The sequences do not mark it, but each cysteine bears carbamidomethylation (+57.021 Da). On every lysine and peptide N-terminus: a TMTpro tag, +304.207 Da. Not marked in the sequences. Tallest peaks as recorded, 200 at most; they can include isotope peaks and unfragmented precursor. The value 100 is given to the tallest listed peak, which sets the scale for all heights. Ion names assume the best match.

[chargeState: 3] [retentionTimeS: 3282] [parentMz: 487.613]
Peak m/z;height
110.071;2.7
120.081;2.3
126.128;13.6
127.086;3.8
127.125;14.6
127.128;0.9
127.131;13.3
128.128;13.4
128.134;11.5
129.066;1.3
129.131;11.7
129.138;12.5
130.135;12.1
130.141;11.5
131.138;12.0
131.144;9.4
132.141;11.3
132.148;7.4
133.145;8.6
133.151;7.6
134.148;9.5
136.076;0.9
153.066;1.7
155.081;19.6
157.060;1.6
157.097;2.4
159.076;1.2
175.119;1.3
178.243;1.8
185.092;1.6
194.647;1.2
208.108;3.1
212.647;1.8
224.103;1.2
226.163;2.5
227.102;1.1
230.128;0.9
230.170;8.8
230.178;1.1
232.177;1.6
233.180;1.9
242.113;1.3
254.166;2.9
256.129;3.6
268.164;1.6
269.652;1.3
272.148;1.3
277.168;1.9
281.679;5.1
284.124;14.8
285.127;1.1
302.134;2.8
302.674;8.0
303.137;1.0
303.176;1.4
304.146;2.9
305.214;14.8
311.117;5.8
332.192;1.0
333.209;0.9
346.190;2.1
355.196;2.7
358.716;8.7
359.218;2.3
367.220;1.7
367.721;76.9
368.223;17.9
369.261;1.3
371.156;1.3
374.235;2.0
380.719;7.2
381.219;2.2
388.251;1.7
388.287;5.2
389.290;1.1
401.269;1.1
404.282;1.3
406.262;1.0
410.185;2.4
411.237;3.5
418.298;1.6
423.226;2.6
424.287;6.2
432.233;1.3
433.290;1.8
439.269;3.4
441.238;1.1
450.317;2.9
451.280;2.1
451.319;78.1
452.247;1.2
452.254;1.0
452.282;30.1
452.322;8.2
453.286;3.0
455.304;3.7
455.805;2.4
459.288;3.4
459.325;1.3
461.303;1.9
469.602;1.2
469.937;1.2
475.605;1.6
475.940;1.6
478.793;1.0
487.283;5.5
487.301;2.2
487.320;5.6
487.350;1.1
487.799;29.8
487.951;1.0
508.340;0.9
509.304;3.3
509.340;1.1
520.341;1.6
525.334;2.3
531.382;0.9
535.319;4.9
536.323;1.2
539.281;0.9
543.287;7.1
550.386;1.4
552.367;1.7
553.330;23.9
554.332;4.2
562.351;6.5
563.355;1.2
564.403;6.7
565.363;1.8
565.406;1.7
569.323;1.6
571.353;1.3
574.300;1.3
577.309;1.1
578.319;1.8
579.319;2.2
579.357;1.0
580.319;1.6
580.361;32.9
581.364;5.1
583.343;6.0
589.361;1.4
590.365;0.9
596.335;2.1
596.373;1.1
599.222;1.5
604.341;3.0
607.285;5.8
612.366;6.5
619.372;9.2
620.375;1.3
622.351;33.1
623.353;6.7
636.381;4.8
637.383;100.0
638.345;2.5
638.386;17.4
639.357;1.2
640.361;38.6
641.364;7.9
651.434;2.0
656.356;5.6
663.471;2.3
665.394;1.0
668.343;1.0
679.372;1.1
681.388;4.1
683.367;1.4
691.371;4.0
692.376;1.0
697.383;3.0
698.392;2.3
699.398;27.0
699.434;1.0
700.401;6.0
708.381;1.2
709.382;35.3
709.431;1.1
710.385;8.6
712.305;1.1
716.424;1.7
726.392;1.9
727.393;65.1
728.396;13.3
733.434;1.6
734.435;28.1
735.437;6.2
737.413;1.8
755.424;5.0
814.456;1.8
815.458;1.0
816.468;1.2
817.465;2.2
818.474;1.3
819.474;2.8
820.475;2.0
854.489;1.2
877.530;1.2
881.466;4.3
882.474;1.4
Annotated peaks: 451.32 y1 +K, 226.16 y1^2+, 580.36 y2 +E, 637.38 y3 +G, 734.44 y4 +P, 367.72 y4^2+, 411.24 y5^2+ +S, 452.28 b1 +F, 553.33 b2 +T, 640.36 b3 +S, 727.39 b4 +S, 881.47 b6 +PG, 562.35 y2-18, 281.68 y2-18^2+, 619.37 y3-18, 716.42 y4-18, 358.72 y4-18^2+, 535.32 b2-18, 622.35 b3-18, 709.38 b4-18, 424.29 a1, 525.33 a2, 612.37 a3, 699.40 a4, 127.09 PG-28 internal, 155.08 PG internal, 157.10 SP-28 internal, 185.09 SP internal, 224.10 SPG-18 internal, 242.11 SPG internal, 284.12 PGE internal, 371.16 SPGE internal, 120.08 immonium F, 305.21 whole tag, 126.13 tag reporter, 127.13 tag reporter, 127.13 tag reporter, 127.13 tag reporter, 128.13 tag reporter, 128.13 tag reporter, 129.13 tag reporter, 129.14 tag reporter, 130.14 tag reporter, 130.14 tag reporter, 131.14 tag reporter, 131.14 tag reporter, 132.14 tag reporter, 132.15 tag reporter, 133.15 tag reporter, 133.15 tag reporter, 134.15 tag reporter, 285.13 PGE internal isotope, 359.22 y4-18^2+ isotope, 368.22 y4^2+ isotope, 453.29 b1 isotope, 536.32 b2-18 isotope, 554.33 b2 isotope, 563.36 y2-18 isotope, 581.36 y2 isotope, 620.38 y3-18 isotope, 623.35 b3-18 isotope, 638.39 y3 isotope, 641.36 b3 isotope, 700.40 a4 isotope, 710.39 b4-18 isotope, 728.40 b4 isotope, 735.44 y4 isotope, 882.47 b6 isotope
Likeliest peptide: FTSSPGEK - 0.99
Formula: C53[13C]14H107N11[15N]4O20 | Calculated mass: 1459.8168 Da | Explained intensity: 75% | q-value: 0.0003 | Source protein: Protein O-glucosyltransferase 2 (POGLUT2, Q6UW63) | Position in protein: 62-69 | Species: Homo sapiens

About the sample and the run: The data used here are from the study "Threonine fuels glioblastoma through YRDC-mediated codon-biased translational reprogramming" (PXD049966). Biological source: Homo sapiens. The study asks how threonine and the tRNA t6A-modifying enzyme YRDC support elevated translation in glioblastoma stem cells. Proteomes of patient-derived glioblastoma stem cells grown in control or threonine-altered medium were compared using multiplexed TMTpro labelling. Conditions of this sample: strain: GSC456; material: glioblastoma stem cells; health: glioblastoma; fraction: 04. Proteins were proteolysed with trypsin. Mass spectrometer: Orbitrap Fusion Lumos. Fragmentation method: HCD.